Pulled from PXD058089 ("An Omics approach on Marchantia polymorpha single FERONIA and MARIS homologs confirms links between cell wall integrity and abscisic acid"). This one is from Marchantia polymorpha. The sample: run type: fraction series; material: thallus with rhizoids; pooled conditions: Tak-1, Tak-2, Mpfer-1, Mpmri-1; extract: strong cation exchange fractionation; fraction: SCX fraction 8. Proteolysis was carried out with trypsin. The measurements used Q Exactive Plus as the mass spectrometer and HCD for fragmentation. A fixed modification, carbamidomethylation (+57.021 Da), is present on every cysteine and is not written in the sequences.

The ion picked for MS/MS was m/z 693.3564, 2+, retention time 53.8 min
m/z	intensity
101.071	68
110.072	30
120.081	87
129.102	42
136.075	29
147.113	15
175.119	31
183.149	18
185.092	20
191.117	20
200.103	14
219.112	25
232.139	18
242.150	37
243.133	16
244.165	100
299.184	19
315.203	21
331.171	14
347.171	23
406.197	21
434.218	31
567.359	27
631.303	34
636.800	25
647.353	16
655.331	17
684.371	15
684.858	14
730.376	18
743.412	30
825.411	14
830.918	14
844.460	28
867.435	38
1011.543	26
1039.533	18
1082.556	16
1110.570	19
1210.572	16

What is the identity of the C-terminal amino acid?
R (arginine).

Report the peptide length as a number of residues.
11 residues long.

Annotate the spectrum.
y1 +R (175.12), y5 (631.30), y6 +V (730.38), y7 +H (867.44), y7(2+) (434.22), b2 +IE (243.13), b3 +Y (406.20), b9 (1082.56), immonium H (110.07), immonium Y (136.08)

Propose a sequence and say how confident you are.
{"IEYLHVTPEER": 0.99}

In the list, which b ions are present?
b2, b3 and b9.